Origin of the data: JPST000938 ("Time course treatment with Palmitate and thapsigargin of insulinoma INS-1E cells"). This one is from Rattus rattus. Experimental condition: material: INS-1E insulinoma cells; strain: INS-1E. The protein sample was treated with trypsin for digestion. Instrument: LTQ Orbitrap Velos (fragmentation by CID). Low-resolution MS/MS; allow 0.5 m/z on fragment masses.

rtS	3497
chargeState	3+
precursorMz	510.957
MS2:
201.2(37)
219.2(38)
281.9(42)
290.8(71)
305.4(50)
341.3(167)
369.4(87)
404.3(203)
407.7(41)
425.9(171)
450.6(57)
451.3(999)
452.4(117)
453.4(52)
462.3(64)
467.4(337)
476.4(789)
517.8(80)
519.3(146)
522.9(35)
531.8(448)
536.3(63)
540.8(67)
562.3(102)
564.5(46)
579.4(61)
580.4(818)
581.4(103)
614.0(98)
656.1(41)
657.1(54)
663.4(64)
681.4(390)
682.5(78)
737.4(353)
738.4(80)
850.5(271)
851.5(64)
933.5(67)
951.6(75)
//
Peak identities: 451.3: y1 +K[iTRAQ8plex]; 580.4: y2 +E; 290.8: y2++; 681.4: y3 +T; 341.3: y3++; 564.5: y6++ +DW[Dioxidation]L; 404.3: b1 +[iTRAQ8plex]-V; 519.3: b2 +D; 737.4: b3 +W[Dioxidation]; 369.4: b3++; 850.5: b4 +L; 425.9: b4++; 951.6: b5 +T; 476.4: b5++; 540.8: b6++ +E; 562.3: y2-H2O; 663.4: y3-H2O; 933.5: b5-H2O; 467.4: b5-H2O++; 531.8: b6-H2O++; 452.4: y1 isotope; 581.4: y2 isotope; 682.5: y3 isotope; 738.4: b3 isotope; 851.5: b4 isotope
Ranked matches:
1) [iTRAQ8plex]-VDW[Dioxidation]LTEK[iTRAQ8plex], 0.90
Modified residues: an iTRAQ 8-plex tag on the N-terminus, dioxidation on W3 and an iTRAQ 8-plex tag on K7 | Theoretical neutral mass: 1529.8551 Da | Matched intensity: 88% | Cleavages seen: 6 of 6